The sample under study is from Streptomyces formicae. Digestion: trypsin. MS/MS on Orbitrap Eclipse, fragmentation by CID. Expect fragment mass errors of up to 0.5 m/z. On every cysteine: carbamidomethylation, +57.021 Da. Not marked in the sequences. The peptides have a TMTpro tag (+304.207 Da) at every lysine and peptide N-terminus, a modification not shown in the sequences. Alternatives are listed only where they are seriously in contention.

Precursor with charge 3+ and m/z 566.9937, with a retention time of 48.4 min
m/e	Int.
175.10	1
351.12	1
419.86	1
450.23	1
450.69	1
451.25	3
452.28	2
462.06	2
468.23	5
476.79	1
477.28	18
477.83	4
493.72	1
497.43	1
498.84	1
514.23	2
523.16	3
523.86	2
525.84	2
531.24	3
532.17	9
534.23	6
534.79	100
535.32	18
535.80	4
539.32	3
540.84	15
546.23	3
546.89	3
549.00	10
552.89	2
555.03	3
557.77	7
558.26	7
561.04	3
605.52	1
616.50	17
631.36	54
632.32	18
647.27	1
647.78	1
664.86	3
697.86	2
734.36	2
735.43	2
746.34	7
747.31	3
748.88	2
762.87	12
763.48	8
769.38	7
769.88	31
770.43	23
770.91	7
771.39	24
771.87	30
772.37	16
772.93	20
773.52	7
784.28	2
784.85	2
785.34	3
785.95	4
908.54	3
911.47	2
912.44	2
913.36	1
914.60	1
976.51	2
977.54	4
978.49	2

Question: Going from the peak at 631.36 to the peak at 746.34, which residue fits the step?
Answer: For a gap of 114.98, the match is aspartate (D), with residue mass 115.03.

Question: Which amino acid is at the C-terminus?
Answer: R, that is, arginine.

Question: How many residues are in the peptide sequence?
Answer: The peptide has 9 residues.

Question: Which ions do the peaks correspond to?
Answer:
- b4^2+, 534.79
- y5, 631.36
- y5 13C, 632.32
- b3^2+, 477.28
- b5^2+, 616.50
- b8^2+, 762.87
- y6, 746.34
- y4, 468.23
- y6 13C, 747.31
- b6^2+, 664.86

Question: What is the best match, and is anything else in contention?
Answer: TKDDYPPVR, probability 0.99

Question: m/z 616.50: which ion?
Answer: Identity of m/z 616.50: b5^2+ - the first 5 residues (TKDDY), charge 2+.

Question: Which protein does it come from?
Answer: Putative lipoprotein (KY5_3557, A0A291QAS8), residues 207 to 215.

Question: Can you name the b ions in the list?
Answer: b3, b4, b5, b6 and b8.